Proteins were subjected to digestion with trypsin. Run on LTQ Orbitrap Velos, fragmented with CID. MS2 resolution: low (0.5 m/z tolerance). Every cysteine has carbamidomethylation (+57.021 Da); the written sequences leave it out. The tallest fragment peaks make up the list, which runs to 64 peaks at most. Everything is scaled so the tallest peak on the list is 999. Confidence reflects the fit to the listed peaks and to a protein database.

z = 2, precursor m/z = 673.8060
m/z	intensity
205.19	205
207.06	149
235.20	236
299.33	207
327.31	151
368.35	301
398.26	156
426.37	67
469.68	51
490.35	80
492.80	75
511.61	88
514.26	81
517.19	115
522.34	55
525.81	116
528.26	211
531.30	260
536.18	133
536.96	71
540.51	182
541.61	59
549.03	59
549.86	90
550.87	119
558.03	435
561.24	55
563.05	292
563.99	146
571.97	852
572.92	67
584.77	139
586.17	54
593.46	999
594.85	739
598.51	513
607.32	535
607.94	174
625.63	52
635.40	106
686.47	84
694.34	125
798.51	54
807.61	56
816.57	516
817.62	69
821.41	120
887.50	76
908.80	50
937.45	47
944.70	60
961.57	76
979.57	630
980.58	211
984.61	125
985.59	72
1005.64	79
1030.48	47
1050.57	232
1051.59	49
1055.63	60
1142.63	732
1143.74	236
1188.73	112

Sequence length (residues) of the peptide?
Residues: 11.

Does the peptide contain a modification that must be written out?
No modifications to list.

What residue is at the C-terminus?
It is aspartate (D).

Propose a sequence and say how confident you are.
ASPFHIYYYAD
Estimated confidence: 99%

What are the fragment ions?
y(2) at 205.19; b(6)++ at 327.31; y(3) at 368.35; b(8)++ at 490.35; y(4)-NH3 at 514.26; b(5)-H2O at 522.34; y(4) at 531.30; b(9)++ at 571.97; y(9)++ at 594.85; b(10)++ at 607.32; b(6)-H2O at 635.40; y(5) at 694.34; b(7)-H2O at 798.51; b(7) at 816.57; b(7) isotope at 817.62; b(8)-H2O at 961.57; b(8) at 979.57; b(8) isotope at 980.58; b(9) at 1142.63; b(9) isotope at 1143.74; y(9) at 1188.73

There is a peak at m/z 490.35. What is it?
At m/z 490.35: b(8)++, corresponding to the first 8 residues (ASPFHIYY), charge 2+.

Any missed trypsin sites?
None present.

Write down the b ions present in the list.
b6, b7, b8, b9 and b10.